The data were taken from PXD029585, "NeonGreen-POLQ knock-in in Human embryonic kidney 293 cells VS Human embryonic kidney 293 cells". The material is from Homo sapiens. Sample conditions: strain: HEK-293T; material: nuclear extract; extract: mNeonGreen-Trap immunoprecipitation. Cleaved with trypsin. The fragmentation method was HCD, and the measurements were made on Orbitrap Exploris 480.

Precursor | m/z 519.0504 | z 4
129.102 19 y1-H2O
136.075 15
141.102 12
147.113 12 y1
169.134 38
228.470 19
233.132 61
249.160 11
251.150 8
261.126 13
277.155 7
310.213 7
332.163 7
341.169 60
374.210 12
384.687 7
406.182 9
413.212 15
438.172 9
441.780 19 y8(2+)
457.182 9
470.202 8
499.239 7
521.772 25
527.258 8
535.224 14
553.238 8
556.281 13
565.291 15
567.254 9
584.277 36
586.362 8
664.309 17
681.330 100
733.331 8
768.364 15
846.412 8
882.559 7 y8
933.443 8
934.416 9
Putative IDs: {"LEHIDGVNLTVPVKAPSRK": "60%"}
Neutral mass: 2072.172 Da